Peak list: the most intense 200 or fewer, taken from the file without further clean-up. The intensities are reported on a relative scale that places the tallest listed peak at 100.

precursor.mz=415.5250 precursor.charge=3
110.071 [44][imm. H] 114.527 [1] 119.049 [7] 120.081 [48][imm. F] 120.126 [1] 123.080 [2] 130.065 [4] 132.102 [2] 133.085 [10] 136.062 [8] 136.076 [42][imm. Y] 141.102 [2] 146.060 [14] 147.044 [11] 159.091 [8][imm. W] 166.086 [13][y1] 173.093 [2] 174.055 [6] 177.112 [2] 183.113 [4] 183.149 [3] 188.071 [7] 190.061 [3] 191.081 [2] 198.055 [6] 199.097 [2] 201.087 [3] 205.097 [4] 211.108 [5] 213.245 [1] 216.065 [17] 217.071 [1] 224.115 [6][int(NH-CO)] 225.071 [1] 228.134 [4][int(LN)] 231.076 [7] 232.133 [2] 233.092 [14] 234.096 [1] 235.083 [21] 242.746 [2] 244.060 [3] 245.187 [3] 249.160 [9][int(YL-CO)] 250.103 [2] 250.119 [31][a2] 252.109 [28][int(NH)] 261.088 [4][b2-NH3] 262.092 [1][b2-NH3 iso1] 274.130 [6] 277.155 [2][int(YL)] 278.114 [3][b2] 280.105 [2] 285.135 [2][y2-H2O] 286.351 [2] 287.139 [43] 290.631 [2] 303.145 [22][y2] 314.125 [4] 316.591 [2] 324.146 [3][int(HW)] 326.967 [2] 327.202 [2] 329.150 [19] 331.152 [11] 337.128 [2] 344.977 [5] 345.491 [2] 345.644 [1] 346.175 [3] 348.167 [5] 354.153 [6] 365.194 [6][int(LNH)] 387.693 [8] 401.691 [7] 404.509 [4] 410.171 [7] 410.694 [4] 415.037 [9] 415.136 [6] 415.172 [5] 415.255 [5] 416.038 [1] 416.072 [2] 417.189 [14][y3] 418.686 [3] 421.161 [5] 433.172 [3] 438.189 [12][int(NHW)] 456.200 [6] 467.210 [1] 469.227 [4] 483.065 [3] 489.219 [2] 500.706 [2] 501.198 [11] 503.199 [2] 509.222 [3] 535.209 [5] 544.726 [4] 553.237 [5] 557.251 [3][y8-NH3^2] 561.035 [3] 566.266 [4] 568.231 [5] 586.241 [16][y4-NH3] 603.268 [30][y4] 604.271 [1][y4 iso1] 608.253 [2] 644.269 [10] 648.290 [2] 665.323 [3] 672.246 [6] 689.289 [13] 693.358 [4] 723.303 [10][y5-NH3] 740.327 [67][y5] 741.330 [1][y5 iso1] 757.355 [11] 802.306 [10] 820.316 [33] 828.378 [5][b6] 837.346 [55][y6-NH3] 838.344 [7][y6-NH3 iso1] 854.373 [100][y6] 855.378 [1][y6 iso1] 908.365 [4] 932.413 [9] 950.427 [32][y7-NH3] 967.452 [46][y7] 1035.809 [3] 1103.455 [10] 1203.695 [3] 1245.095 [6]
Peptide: NYLNHWNHF (prob. 0.99)
Calculated monoisotopic mass: 1243.5523 Da
Intensity explained: 55%
Cleavages seen: 7 of 8
Protein match: Fructosamine-3-kinase (FN3K, Q9H479)
Position in protein: 284-292
Protein's organism: Homo sapiens
Measured neutral mass: 1243.553 Da
Order not fixed by the main ion series: N1-Y2

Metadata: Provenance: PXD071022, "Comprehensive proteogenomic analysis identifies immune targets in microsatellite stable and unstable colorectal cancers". Derived from Homo sapiens. Sample details: material: primary tumor tissue (large intestine); clinical group: colorectal adenocarcinoma; extract: HLA class I peptides (W6/32 immunoprecipitation). No protease was used to prepare these peptides. Recorded on Orbitrap Ascend.